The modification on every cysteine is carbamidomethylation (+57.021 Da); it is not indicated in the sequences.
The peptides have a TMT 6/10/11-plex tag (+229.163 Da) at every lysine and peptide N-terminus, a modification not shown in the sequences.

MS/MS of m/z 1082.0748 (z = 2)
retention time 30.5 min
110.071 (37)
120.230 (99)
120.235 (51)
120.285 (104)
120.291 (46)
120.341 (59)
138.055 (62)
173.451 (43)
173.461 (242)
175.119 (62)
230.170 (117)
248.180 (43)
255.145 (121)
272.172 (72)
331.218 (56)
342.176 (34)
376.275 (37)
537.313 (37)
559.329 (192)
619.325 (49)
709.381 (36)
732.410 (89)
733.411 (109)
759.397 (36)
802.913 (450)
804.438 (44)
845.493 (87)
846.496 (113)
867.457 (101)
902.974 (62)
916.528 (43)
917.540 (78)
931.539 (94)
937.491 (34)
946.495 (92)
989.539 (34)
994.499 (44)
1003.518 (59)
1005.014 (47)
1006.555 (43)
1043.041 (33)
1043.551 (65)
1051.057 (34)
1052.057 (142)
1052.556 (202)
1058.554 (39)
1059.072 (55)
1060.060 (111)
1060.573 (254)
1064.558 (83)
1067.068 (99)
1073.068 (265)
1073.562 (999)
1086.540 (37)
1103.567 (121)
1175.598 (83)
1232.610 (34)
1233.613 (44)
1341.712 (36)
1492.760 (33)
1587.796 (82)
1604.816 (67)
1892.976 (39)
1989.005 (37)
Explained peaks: y1 +R (175.119); y2 +P (272.172); y8 (931.539); y9 +E (1060.573); y10 +D (1175.598); y12^2+ +WR (759.397); y13 +S (1604.816); y13^2+ (802.913); b1 +T (331.218); b3 +LD (559.329); b7 (1103.567); b8 +E (1232.610); b10 +FL (1492.760); b12^2+ +IQ (867.457); b13^2+ +A (902.974); b14^2+ +S (946.495); y2-NH3 (255.145); y3-NH3 (342.176); y9-NH3 (1043.551); y13-NH3 (1587.796); b7-NH3 (1086.540); b14-H2O^2+ (937.491); prec-H2O^2+ (1073.068); prec-NH3^2+ (1073.562); whole tag (230.170); b8 isotope (1233.613)
Call: TLDSWRDEFLIQASPR
Reliability: confident, 99%
Modified residues: only the fixed ones
Chemical formula: C94[13C]4H152N25[15N]O29
Monoisotopic mass: 2162.1323 Da
Explained intensity: 58%
Backbone bonds with an ion: 11 of 15
Observed mass: 2162.135 Da
Stretches of unproven order: L2-D3, W5-R6, F9-L10, I11-Q12

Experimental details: The biological material was derived from Homo sapiens. Conditions of this sample: material: sperm from semen; clinical group: normal. Enzymatic digestion was performed using trypsin. Fragmentation by HCD; spectra measured on Orbitrap Fusion.